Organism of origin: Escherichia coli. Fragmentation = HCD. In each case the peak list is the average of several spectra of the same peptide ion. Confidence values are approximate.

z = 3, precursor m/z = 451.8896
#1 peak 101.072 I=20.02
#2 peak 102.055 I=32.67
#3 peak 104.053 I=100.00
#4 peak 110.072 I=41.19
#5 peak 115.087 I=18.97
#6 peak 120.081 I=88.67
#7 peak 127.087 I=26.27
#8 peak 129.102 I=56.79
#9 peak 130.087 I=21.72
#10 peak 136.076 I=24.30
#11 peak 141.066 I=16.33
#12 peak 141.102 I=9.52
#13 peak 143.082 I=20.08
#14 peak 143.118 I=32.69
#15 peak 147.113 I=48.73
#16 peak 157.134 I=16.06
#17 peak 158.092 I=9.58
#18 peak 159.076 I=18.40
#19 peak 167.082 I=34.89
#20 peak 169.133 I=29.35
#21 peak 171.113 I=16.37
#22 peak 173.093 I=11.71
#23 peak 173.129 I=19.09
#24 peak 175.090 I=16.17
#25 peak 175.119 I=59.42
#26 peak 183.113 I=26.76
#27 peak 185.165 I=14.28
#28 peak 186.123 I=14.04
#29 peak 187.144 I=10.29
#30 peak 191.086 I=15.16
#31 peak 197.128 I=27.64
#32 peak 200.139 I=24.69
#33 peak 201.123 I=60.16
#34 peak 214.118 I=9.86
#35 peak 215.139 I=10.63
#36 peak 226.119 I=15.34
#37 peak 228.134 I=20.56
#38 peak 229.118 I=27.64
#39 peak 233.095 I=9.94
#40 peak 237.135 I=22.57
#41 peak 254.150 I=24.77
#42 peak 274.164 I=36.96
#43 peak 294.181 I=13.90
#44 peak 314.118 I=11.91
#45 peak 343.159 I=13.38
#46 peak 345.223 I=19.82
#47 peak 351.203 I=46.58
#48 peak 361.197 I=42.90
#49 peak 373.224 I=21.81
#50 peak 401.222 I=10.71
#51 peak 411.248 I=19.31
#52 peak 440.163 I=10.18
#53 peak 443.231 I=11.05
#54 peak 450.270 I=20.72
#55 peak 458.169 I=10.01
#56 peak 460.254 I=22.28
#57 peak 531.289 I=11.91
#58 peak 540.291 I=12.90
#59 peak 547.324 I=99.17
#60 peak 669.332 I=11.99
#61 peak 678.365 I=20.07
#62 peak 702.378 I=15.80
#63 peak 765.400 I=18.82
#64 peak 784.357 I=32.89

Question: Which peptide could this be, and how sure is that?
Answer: EMASGLSMPVGFK (very strong)

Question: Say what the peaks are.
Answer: 102.06 is a1; 104.05 is immonium M; 120.08 is immonium F; 129.10 is y1-H2O; 130.09 is y1-NH3; 147.11 is y1; 233.10 is a2; 254.15 is PVG internal; 274.16 is y5²⁺; 294.18 is y2; 314.12 is b3-H2O; 351.20 is y3; 401.22 is PVGF internal; 450.27 is y4; 458.17 is b5-H2O; 547.32 is y5; 678.37 is y6; 765.40 is y7

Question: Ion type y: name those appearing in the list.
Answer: y1, y2, y3, y4, y5, y6 and y7.

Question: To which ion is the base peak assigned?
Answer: For m/z 104.053, the assignment is immonium M: the immonium ion of methionine.

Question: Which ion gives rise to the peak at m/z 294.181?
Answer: The signal at m/z 294.181 corresponds to y2, namely the last 2 residues (FK), charge 1+.

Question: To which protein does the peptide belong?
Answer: Phospho-2-dehydro-3-deoxyheptonate aldolase, Tyr-sensitive (aroF, P00888), residues 175 to 187.